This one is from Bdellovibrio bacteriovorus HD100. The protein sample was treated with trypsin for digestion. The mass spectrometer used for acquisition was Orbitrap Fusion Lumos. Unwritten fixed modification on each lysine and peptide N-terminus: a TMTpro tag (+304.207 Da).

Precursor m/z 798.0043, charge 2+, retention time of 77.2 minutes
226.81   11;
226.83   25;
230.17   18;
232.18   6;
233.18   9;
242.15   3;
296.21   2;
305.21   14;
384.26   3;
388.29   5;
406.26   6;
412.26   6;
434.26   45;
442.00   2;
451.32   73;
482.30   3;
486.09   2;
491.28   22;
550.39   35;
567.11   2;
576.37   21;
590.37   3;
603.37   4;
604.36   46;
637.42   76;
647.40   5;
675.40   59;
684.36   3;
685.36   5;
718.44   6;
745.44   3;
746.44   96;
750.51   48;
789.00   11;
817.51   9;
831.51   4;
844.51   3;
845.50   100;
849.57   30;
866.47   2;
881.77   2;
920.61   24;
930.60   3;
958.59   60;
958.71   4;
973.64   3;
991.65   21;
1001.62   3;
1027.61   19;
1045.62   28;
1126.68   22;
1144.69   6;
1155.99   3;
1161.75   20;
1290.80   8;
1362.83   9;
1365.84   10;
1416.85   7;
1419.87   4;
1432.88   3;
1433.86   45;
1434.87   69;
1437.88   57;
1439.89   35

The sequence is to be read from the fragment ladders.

The 2+ precursor at m/z 798.0043 corresponds to a neutral mass of 1593.994 Da.

Here is the y series, read from the C-terminus and starting from water plus a proton (19.018):
y1 451.32: +432.30 = K(+304.21)
y2 550.39: +99.07 = V
y3 637.42: +87.03 = S
y4 750.51: +113.09 = L/I
y5 849.57: +99.06 = V
y6 920.61: +71.04 = A
y7 991.65: +71.04 = A
y9 1161.75: +170.10 = possibly A + V, or G + L/I (order not shown)
Beyond the last y ion, up to the whole peptide (MH+): 433.25 = E with the terminal +304.21

b ladder (N-terminus first), start = proton (1.007):
b1 434.26: +433.25 = E with the terminal +304.21
b2 491.28: +57.02 = G
b3 604.36: +113.08 = L/I
b4 675.40: +71.04 = A
b5 746.44: +71.04 = A
b6 845.50: +99.06 = V
b7 958.59: +113.09 = L/I
b8 1045.62: +87.03 = S
b9 1144.69: +99.07 = V
Subtracting water and the last b ion from MH+: 432.30 = K(+304.21)

Calculated mass 1593.995 Da; matched peptide EGLAAVISVK. These steps cannot tell L from I.

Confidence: 0.99
Fragment annotation:
242.15,int(GLA)
305.21,intact tag
406.26,a1
434.26,b1
451.32,y1
491.28,b2
550.39,y2
576.37,a3
604.36,b3
637.42,y3
647.40,a4
675.40,b4
718.44,a5
746.44,b5
750.51,y4
789.00,precursor-H2O++
817.51,a6
845.50,b6
849.57,y5
920.61,y6
930.60,a7
958.59,b7
973.64,y7-H2O
991.65,y7
1027.61,b8-H2O
1045.62,b8
1126.68,b9-H2O
1144.69,b9
1161.75,y9